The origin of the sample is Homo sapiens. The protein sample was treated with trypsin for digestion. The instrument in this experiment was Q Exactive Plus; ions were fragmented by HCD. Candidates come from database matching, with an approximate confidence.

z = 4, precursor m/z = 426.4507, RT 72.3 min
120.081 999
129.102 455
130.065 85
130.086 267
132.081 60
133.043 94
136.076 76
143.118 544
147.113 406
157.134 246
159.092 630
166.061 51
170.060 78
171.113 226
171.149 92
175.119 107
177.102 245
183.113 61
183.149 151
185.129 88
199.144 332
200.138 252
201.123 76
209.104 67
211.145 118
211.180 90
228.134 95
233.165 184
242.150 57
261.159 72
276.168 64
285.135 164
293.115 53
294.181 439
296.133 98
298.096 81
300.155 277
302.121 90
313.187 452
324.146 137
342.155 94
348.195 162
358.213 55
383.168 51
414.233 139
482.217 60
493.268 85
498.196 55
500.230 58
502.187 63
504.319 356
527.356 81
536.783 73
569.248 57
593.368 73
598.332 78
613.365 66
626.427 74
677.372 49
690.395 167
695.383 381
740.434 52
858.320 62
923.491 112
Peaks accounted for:
120.081: imm(F)
159.092: imm(W)
129.102: y(1)-H2O
294.181: y(2)
147.113: y(1)
504.319: y(4)
130.086: y(1)-NH3
177.102: a(2)
233.165: IF-CO internal
690.395: y(5)
285.135: FH internal
183.149: PI-CO internal
414.233: y(6)^2+
324.146: b(3)-H2O
211.145: PI internal
296.133: SAH internal
342.155: b(3)
133.043: imm(C(cam))
493.268: y(8)^2+
298.096: HC[Carbamidomethyl] internal
536.783: y(9)^2+
261.159: IF internal
209.104: AH internal
502.187: b(4)
858.320: b(8)-H2O
482.217: SAHW internal
500.230: y(12)^3+
358.213: PIF internal
498.196: b(9)-H2O^2+
383.168: SSAH internal
Interpretation: GFHC[Carbamidomethyl]ESSAHWPIFK
Match probability: 99%
Modified residues: carbamidomethylation on C4
Chemical formula: C79H107N21O20S
Theoretical neutral mass: 1701.7722 Da
Error: +0.9 ppm
Bonds covered: 10 of 13
Neutral mass: 1701.774 Da
Residues the ladder does not order: G1-F2, S7-A8, P11-I12